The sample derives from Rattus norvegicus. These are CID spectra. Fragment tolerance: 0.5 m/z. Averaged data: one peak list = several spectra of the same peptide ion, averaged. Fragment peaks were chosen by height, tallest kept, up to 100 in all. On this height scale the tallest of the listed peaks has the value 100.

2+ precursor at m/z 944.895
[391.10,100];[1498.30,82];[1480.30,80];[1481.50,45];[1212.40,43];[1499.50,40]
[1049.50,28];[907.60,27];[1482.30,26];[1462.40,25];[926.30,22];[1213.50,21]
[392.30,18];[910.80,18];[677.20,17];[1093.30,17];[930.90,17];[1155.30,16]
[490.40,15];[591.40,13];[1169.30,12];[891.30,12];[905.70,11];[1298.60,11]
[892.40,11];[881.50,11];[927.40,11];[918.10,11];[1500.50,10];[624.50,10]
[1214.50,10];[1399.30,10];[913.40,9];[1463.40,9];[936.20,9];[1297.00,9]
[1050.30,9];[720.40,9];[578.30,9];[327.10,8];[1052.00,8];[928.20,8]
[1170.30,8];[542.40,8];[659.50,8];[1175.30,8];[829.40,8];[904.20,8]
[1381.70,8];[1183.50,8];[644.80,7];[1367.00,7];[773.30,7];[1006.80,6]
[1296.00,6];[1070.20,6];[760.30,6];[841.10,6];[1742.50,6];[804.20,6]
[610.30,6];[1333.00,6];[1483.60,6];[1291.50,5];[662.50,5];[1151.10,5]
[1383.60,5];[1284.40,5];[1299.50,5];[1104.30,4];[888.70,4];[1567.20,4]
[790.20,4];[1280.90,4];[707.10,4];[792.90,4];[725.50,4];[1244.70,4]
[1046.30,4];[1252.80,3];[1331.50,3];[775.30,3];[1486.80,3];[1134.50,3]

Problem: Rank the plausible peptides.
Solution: MDSEDVYDDVETVPM[+15.9949]K, 99%

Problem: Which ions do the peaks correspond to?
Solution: y3 at 391.10 | y3 iso1 at 392.30 | y4 at 490.40 | b5 at 578.30 | y5 at 591.40 | b6 at 677.20 | y6 at 720.40 | y9 at 1049.50 | y9 iso1 at 1050.30 | b9 at 1070.20 | b10 at 1169.30 | b10 iso1 at 1170.30 | y10 at 1212.40 | y10 iso1 at 1213.50 | b11 at 1298.60 | b11 iso1 at 1299.50 | b12 at 1399.30 | b13 at 1498.30 | b13 iso1 at 1499.50 | b15 at 1742.50

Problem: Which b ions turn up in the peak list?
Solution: b5, b6, b9, b10, b11, b12, b13 and b15.

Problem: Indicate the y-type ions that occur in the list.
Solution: y3, y4, y5, y6, y9 and y10.